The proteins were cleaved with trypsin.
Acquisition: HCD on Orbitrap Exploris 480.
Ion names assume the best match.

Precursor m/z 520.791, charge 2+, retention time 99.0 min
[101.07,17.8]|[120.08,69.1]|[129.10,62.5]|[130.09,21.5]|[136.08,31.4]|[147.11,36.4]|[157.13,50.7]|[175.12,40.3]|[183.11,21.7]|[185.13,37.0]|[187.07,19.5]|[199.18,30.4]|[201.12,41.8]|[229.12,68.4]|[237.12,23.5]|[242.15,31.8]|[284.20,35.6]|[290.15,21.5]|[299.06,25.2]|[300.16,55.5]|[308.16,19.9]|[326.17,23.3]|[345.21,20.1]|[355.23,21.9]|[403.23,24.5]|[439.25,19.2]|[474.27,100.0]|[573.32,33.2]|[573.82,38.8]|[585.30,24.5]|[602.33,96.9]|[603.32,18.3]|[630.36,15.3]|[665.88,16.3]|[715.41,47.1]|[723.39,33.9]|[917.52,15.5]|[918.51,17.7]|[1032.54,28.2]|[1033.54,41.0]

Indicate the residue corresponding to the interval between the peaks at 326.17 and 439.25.
Observed 113.08, residue mass 113.08, matched to leucine or isoleucine (L/I).

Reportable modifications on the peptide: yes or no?
Yes. What should be reported: cyclisation to pyroglutamate on the N-terminus.

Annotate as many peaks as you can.
immonium Q = 101.07; y1 = 175.12; y2 = 290.15; ALD internal = 300.16; b3-H2O = 308.16; b3 = 326.17; ILQ internal = 355.23; y3 = 403.23; b4 = 439.25; y4 = 474.27; y5-NH3 = 585.30; y5 = 602.33; y6 = 715.41

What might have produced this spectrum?
(pyro)-QTILQALDR (firm, 99%)

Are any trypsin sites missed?
It has none.

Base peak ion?
m/z 474.27 is labelled y4, which refers to the last 4 residues (ALDR), charge 1+.

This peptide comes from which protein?
Transcriptional regulatory protein ZraR (zraR_3, A0A6N2SY93, Bacteroides intestinalis), residues 413 to 421 (other genes whose proteins hold it: 14).

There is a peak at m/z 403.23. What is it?
m/z 403.23: y3, the last 3 residues (LDR), charge 1+.